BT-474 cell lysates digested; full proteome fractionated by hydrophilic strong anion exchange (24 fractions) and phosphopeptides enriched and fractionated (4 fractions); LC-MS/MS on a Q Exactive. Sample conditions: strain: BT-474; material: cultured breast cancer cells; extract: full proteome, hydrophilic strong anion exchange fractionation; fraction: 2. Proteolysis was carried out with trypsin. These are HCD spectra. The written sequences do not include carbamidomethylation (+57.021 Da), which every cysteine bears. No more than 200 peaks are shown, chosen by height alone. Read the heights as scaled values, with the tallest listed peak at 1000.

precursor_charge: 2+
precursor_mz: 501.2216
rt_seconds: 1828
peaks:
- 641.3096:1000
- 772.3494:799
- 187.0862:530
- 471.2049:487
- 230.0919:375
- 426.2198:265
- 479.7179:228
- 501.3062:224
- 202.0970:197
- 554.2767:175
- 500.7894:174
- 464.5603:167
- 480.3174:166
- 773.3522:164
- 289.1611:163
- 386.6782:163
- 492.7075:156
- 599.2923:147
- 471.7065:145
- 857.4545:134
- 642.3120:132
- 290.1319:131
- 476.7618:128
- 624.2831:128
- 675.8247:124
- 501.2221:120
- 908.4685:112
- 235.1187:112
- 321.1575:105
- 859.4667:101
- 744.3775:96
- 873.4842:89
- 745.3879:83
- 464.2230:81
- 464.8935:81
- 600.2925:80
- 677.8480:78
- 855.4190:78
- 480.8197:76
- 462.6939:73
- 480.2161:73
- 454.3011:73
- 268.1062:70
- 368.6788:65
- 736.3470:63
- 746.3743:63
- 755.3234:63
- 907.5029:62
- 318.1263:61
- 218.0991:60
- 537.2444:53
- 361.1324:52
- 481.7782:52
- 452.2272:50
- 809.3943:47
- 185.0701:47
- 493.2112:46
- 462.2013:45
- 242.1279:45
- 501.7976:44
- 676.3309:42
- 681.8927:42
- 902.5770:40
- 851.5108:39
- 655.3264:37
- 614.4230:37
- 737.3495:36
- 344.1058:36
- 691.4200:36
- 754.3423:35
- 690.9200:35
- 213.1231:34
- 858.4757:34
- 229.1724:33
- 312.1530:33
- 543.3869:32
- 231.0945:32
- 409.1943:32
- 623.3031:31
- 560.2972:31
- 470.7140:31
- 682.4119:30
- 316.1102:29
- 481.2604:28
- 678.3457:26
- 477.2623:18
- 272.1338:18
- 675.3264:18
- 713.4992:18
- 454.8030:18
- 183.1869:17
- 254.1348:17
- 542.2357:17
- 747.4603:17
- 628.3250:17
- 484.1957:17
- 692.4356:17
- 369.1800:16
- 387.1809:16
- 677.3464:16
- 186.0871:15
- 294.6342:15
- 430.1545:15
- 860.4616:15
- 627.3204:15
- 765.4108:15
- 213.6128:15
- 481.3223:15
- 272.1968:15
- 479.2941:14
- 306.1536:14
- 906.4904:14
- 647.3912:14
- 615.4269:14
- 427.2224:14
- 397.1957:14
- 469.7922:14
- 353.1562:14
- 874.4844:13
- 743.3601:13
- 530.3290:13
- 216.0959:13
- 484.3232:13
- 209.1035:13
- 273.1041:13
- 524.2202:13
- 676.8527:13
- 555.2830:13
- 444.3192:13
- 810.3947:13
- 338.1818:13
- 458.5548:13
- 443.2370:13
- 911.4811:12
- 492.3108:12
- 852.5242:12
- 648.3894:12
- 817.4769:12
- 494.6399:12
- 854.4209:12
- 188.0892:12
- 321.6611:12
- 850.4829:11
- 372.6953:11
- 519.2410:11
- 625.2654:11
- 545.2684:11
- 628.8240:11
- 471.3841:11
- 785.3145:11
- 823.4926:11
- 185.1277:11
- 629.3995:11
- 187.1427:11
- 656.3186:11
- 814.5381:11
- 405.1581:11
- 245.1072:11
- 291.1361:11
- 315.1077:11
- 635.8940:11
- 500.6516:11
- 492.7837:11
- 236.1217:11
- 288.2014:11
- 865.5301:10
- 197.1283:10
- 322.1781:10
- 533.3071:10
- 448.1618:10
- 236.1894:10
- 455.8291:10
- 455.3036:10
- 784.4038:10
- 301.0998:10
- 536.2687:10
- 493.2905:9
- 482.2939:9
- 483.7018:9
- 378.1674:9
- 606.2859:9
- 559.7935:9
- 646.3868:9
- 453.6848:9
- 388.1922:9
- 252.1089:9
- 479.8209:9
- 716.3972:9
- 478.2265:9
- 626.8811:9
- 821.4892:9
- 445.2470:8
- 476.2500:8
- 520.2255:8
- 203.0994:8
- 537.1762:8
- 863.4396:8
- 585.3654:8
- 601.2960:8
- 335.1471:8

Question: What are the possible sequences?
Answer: (+43.01)-WMSQHNR
Posterior probability: 0.99

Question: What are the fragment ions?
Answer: y2 289.16 | y3 426.22 | y4 554.28 | y5 641.31 | y5++ 321.16 | y6 772.35 | y6++ 386.68 | b1 230.09 | b2 361.13 | b3 448.16 | y2-NH3 272.13 | y3-NH3 409.19 | y4-H2O 536.27 | y5-H2O 623.30 | y5-NH3 624.28 | y5-H2O++ 312.15 | y6-H2O 754.34 | y6-NH3 755.32 | y6-NH3++ 378.17 | b3-H2O 430.15 | b6-H2O++ 405.16 | a1 202.10 | precursor-NH3++ 492.71 | precursor++ 501.22 | internal SQ 216.10 | internal HN 252.11 | internal SQH-H2O 335.15 | internal SQH 353.16 | internal MSQH 484.20 | a1 iso1 203.10 | b1 iso1 231.09 | y5++ iso1 321.66 | y6++ iso1 387.18 | y3 iso1 427.22 | precursor-NH3++ iso1 493.21 | y4 iso1 555.28 | y5 iso1 642.31 | y6 iso1 773.35

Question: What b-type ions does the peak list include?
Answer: b1, b2 and b3.

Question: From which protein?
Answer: Platelet-activating factor acetylhydrolase IB subunit alpha2 (PAFAH1B2, P68402), residues 24 to 30.

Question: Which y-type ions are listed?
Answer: y2, y3, y4, y5 and y6.

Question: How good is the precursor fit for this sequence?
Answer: The error is -1.1 ppm, given a calculated m/z of 501.2221.